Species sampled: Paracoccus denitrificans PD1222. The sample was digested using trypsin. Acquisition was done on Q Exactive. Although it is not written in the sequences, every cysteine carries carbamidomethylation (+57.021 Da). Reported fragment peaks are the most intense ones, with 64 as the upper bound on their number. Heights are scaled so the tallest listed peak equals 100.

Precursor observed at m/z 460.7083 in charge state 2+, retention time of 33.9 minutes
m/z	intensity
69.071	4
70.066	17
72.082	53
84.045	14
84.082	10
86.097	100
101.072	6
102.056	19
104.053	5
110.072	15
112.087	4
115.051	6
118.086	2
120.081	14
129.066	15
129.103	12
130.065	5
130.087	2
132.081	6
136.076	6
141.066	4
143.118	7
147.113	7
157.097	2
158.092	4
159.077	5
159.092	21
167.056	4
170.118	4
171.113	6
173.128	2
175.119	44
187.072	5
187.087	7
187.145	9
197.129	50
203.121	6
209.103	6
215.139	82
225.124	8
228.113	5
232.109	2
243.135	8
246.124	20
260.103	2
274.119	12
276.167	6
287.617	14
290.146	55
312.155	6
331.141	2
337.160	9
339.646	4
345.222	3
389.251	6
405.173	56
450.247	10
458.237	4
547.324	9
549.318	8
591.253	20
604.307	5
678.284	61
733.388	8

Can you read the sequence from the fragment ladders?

Precursor m/z = 460.7083, charge = 2+, neutral mass = 919.402 Da.

y ladder, read from the C-terminal end, beginning with water plus a proton (19.018):
y1 175.119: +156.101 = R
y2 290.146: +115.027 = D
y3 405.173: +115.027 = D
y4 591.253: +186.080 = W
y5 678.284: +87.031 = S
From the final y ion to the whole peptide (MH+): 242.13 = possibly E + L/I, or K + N (order not shown)

Together the steps give <242.13>SWDDR, with each open stretch written as its mass.

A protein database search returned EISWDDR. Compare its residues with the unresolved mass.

- EI: calculated 242.127, observed 242.13
Peptide mass: 919.404 Da (calculated).

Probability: 99%
Peak annotations: Imm-E-H2O at 84.045; Imm-L/I at 86.097; a1+ at 102.056; Imm-R-NH3 at 112.087; y1-NH3+ at 158.092; Imm-W at 159.092; y1+ at 175.119; a2+ at 215.139; b2-H2O+ at 225.124; b2+ at 243.135; int(SW-CO) at 246.124; int(SW) at 274.119; y4-NH3++ at 287.617; y2+ at 290.146; b3-H2O+ at 312.155; y5++ at 339.646; y3+ at 405.173; y4+ at 591.253; y5+ at 678.284
Probable co-eluting peptide: AHQLVVGESATIR (3+, m/z 460.92): b2+ at 209.103; b3+ at 337.160; y3+ at 389.251; b4+ at 450.247; y5+ at 547.324; b5+ at 549.318; y7+ at 733.388